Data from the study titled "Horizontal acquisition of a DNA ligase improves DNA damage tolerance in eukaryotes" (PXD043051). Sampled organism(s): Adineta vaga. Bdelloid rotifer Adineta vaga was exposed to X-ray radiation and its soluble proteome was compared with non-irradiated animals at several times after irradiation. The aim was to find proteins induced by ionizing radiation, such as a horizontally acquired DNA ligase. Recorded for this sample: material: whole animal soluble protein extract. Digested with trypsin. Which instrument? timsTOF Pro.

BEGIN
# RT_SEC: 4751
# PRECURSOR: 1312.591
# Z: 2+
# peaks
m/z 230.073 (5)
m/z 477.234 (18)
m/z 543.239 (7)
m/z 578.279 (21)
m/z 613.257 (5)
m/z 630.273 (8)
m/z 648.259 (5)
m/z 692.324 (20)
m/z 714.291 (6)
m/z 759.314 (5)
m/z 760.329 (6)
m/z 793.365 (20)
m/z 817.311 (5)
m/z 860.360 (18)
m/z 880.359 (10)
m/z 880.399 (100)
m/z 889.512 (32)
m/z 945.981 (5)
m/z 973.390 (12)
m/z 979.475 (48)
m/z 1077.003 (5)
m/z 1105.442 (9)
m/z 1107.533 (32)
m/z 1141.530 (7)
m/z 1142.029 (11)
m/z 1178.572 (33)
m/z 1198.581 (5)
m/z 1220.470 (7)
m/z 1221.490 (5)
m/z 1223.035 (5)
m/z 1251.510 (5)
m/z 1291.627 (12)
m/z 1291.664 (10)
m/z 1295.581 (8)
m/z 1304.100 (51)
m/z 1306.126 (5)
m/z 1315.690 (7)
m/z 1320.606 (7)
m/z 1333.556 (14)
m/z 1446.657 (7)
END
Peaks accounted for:
ion	m/z
y4	477.234
y5 +T	578.279
y6 +N	692.324
y7 +T	793.365
y8 +S	880.399
y9 +V	979.475
y10 +Q	1107.533
y11 +A	1178.572
y12 +L	1291.664
y20^2	1077.003
y21^2 +E	1141.530
b2 +ND	230.073
b5 +LEA	543.239
b6 +S	630.273
b7 +E	759.314
b8 +T	860.360
b10 +MN	1105.442
b11 +D	1220.470
b12 +I	1333.556
b13 +L	1446.657
b6-NH3	613.257
b9-H2O	973.390
p-NH3^2	1304.100
y21^2+i	1142.029
Rank 1: NDLEASETMNDILAQVSTNTENSK
Confidence: about even
Close rivals: NDIEASETMNDILAQVSTNTENSK - less likely